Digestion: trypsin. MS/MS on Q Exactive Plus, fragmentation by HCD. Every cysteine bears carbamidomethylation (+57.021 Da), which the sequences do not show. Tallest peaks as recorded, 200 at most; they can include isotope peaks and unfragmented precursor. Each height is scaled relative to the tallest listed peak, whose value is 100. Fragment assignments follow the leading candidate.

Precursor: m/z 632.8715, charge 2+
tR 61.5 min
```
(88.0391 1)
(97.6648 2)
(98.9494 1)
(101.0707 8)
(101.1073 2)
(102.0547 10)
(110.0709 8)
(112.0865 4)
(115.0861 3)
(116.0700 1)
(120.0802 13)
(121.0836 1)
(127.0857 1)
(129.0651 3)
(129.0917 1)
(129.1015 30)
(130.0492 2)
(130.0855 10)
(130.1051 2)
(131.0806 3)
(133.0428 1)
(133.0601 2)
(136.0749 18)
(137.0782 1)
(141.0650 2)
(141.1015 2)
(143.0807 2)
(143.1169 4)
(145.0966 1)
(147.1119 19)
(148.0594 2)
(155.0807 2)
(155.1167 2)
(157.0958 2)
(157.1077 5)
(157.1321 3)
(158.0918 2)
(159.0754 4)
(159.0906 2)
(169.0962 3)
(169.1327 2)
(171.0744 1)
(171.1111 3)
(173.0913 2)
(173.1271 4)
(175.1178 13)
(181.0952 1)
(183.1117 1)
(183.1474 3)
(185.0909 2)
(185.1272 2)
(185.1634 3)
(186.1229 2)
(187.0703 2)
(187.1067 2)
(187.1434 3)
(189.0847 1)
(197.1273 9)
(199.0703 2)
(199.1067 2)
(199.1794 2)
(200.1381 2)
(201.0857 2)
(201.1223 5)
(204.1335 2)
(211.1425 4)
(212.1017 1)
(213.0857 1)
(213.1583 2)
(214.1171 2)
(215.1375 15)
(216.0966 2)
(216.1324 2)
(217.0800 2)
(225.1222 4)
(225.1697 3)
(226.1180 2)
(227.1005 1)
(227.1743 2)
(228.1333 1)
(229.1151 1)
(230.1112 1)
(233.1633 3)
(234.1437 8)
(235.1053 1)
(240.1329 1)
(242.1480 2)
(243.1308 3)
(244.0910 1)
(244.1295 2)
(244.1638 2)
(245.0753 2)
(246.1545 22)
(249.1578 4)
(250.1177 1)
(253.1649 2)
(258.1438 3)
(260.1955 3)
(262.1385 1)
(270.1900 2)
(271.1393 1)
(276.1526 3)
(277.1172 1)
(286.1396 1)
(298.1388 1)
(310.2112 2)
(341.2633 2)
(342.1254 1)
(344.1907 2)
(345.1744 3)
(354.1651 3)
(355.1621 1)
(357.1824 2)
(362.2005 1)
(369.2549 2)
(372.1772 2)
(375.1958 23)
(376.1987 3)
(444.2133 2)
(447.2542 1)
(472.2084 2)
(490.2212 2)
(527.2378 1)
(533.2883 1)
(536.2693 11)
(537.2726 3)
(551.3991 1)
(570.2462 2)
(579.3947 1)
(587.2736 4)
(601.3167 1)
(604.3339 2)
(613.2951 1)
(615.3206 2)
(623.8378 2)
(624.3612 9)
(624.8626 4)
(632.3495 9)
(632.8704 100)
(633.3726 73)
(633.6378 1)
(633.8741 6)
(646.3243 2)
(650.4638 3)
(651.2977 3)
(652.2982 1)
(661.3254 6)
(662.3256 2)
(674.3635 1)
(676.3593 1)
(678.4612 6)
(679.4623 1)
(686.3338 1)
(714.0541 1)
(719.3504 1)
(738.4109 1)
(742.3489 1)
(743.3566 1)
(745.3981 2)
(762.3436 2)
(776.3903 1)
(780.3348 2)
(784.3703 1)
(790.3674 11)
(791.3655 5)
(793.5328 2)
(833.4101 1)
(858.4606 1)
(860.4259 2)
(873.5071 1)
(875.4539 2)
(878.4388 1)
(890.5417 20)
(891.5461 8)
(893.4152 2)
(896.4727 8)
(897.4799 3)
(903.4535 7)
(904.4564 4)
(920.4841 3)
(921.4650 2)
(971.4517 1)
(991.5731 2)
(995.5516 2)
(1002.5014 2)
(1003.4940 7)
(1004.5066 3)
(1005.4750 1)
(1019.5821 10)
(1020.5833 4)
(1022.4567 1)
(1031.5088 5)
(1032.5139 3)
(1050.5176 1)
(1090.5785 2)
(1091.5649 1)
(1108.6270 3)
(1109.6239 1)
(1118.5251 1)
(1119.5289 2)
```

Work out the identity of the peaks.
175.1178 is y1 | 246.1545 is y2 | 375.1958 is y3 | 490.2212 is y4 | 587.2736 is y5 | 896.4727 is y8 | 995.5516 is y9 | 1108.6270 is y10 | 270.1900 is b2 | 369.2549 is b3 | 579.3947 is b5 | 678.4612 is b6 | 890.5417 is b8 | 1019.5821 is b9 | 157.1077 is y1-H2O | 158.0918 is y1-NH3 | 357.1824 is y3-H2O | 472.2084 is y4-H2O | 570.2462 is y5-NH3 | 253.1649 is b2-NH3 | 873.5071 is b8-NH3 | 341.2633 is a3 | 551.3991 is a5 | 650.4638 is a6 | 632.8704 is p++ | 310.2112 is int(IVP) | 342.1254 is int(PDE) | 88.0391 is D immonium | 102.0547 is E immonium | 112.0865 is R-NH3 immonium | 376.1987 is y3 13C | 633.3726 is p++ 13C | 633.8741 is p++ 13C2 | 679.4623 is b6 13C | 891.5461 is b8 13C | 897.4799 is y8 13C | 1020.5833 is b9 13C | 1109.6239 is y10 13C

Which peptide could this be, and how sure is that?
RIVPIVPDEAR 0.99